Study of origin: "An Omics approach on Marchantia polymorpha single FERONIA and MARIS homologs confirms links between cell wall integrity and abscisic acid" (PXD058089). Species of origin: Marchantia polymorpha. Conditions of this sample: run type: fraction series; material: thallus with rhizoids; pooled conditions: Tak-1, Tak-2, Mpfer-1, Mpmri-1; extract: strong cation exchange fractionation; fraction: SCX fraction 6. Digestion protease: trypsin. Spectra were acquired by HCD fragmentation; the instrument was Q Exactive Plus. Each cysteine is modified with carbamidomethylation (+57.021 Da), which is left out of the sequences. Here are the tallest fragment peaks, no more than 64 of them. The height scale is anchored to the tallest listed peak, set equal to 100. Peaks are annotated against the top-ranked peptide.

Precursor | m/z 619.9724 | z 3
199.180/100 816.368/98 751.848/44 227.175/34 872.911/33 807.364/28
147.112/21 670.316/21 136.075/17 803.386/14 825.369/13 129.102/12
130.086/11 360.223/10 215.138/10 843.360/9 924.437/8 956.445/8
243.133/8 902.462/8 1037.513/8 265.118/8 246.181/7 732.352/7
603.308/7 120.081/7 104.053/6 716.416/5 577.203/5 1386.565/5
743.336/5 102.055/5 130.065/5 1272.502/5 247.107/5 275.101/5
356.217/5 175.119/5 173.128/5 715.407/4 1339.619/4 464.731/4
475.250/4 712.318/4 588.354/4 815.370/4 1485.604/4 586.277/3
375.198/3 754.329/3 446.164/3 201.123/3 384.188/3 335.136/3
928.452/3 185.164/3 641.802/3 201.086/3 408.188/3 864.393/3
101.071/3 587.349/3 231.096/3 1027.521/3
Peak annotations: no assignments
First choice: no peptide assigned